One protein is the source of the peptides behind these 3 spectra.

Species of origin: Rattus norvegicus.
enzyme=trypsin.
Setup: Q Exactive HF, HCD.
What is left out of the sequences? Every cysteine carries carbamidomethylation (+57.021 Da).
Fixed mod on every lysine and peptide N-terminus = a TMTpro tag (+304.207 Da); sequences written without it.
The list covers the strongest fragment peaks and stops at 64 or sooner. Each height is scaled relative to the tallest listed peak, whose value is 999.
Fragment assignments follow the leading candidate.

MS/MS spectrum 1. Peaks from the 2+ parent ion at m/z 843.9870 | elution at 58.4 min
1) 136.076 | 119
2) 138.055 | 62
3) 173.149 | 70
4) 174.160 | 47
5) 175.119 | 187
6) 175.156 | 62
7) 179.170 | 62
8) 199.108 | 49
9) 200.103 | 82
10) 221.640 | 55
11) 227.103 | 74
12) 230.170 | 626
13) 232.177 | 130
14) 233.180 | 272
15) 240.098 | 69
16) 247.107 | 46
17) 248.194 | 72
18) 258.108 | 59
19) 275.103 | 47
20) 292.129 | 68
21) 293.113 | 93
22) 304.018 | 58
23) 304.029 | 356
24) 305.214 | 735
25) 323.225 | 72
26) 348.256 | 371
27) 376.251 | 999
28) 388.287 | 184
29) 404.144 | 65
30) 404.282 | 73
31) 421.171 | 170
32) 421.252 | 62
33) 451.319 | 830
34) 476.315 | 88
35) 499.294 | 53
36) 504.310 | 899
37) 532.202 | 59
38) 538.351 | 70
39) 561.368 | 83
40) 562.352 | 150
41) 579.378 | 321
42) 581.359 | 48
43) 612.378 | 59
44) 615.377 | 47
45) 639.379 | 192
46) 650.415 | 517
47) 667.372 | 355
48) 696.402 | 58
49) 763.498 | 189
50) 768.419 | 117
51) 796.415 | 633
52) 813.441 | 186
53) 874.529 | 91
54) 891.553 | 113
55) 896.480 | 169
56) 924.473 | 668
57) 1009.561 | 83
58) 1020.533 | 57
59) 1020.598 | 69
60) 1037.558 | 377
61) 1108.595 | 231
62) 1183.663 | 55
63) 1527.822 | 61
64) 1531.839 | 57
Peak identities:
  451.32 y(1)
  579.38 y(2)
  650.42 y(3)
  763.50 y(4)
  891.55 y(5)
  1020.60 y(6)
  1183.66 y(7)
  376.25 b(1)
  504.31 b(2)
  667.37 b(3)
  796.42 b(4)
  924.47 b(5)
  1037.56 b(6)
  1108.60 b(7)
  561.37 y(2)-H2O
  562.35 y(2)-NH3
  874.53 y(5)-NH3
  1020.53 b(6)-NH3
  348.26 a(1)
  476.32 a(2)
  639.38 a(3)
  768.42 a(4)
  896.48 a(5)
  1009.56 a(6)
  200.10 internal-AQ
  240.10 internal-EQ-H2O
  258.11 internal-EQ
  275.10 internal-YE-H2O
  292.13 internal-QY
  293.11 internal-YE
  421.17 internal-QYE
  136.08 imm(Y)
  305.21 intact tag
Possible identities: {"AQYEQLAQK": "confident"}

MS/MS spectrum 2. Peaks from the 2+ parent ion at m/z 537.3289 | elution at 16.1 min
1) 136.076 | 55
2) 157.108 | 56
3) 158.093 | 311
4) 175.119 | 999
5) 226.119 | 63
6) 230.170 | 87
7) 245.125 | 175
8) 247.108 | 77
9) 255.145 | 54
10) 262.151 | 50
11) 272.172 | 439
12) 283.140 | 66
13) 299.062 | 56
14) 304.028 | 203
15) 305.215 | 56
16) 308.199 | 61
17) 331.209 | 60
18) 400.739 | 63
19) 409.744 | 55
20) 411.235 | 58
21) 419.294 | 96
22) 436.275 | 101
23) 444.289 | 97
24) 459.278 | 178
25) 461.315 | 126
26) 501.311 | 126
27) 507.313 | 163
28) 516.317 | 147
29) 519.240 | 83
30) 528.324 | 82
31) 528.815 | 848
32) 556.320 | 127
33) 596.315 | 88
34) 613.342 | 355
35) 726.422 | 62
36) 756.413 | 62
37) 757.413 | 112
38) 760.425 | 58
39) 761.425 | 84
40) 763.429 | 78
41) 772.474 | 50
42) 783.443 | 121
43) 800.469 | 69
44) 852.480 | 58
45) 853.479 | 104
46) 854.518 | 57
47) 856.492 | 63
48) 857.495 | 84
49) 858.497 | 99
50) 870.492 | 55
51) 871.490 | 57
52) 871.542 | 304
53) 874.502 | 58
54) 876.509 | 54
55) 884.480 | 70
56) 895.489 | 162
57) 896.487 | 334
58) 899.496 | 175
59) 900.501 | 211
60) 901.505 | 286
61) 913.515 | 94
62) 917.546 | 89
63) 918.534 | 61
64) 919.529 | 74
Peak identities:
  175.12 y(1)
  331.21 y(3)
  556.32 y(5)
  613.34 y(6)
  461.32 b(1)
  800.47 b(5)
  400.74 b(5)++
  157.11 y(1)-H2O
  158.09 y(1)-NH3
  596.32 y(6)-NH3
  501.31 b(2)-NH3
  726.42 b(4)-NH3
  783.44 b(5)-NH3
  772.47 a(5)
  528.32 parent-H2O++
  528.82 parent-NH3++
  283.14 internal-GPQ
  305.22 intact tag
Possible identities: {"RGPQGVR": "confident"}

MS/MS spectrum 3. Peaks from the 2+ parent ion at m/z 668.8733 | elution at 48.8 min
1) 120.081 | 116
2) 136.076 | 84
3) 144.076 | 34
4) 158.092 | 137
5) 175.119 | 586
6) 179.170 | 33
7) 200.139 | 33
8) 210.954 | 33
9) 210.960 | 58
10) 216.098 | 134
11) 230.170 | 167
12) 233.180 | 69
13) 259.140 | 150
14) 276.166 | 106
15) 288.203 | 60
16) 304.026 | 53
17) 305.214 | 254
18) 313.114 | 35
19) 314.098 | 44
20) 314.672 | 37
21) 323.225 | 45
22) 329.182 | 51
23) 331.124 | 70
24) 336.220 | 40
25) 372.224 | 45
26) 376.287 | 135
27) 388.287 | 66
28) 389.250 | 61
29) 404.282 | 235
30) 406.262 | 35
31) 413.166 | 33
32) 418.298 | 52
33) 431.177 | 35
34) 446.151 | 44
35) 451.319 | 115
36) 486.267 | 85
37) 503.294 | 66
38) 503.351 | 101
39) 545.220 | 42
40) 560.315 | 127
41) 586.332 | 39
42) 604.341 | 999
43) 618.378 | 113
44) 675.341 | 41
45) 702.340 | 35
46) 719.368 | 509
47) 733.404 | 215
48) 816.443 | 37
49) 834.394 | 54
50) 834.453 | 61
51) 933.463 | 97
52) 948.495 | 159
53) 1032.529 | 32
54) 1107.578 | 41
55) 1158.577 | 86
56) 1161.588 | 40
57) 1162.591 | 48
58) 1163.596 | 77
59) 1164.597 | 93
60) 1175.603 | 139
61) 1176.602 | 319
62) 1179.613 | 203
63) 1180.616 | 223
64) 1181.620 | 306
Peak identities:
  175.12 y(1)
  276.17 y(2)
  389.25 y(3)
  503.29 y(4)
  604.34 y(5)
  719.37 y(6)
  834.39 y(7)
  933.46 y(8)
  404.28 b(1)
  503.35 b(2)
  618.38 b(3)
  733.40 b(4)
  834.45 b(5)
  948.50 b(6)
  158.09 y(1)-NH3
  259.14 y(2)-NH3
  372.22 y(3)-NH3
  486.27 y(4)-NH3
  586.33 y(5)-H2O
  702.34 y(6)-NH3
  816.44 b(5)-H2O
  376.29 a(1)
  216.10 internal-TN
  313.11 internal-DTN-H2O
  329.18 internal-TNI
  331.12 internal-DTN
  431.18 internal-VDDT
  446.15 internal-DDTN
  305.21 intact tag
Possible identities: {"VVDDTNITR": "confident"}

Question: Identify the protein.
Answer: Keratin, type I cytoskeletal 18 (Krt18, Q5BJY9).

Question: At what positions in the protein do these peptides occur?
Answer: RGPQGVR (111-117), VVDDTNITR (181-189), AQYEQLAQK (247-255).

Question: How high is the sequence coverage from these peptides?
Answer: 25 out of 423 residues (6%).